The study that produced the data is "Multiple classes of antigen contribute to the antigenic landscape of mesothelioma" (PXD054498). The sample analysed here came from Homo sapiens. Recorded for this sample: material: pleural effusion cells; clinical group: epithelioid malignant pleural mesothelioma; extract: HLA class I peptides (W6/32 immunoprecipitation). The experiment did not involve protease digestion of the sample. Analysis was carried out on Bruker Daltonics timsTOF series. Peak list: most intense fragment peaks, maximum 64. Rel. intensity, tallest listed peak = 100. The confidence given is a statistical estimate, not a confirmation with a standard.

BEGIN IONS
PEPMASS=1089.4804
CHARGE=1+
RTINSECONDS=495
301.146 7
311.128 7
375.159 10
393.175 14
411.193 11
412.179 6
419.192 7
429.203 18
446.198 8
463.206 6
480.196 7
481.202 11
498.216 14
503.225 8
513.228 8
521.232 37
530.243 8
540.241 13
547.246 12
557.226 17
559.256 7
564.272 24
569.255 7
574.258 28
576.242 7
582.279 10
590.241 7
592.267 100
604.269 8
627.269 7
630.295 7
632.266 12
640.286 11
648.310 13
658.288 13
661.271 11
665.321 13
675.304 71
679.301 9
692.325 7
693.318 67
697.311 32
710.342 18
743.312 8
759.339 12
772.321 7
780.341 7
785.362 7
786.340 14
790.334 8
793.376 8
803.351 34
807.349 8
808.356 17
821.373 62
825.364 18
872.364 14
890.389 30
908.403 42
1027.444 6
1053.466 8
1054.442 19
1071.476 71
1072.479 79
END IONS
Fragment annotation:
301.146,internal QAT
393.175,b3
429.203,internal TQQA
498.216,y4
503.225,b4-H2O
521.232,b4
564.272,a5
569.255,y5
574.258,b5-H2O
592.267,b5
665.321,a6
675.304,b6-H2O
679.301,y6-H2O
693.318,b6
697.311,y6
793.376,a7
807.349,y7-H2O
821.373,b7
825.364,y7
890.389,b8-H2O
908.403,b8
1071.476,p-H2O
1072.479,p-H2O isotope
Top hit: YTQQATQSY
How sure: very high, 99%
Not ruled out: none
PTMs: none
Formula: C47H68N12O18
Mass error: -4.0 ppm
Share of listed intensity explained: 64%
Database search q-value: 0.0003
Source protein: RNA-binding protein FUS (FUS, P35637)
Protein's organism: Homo sapiens
Residues whose order the peaks leave open: Y1-T2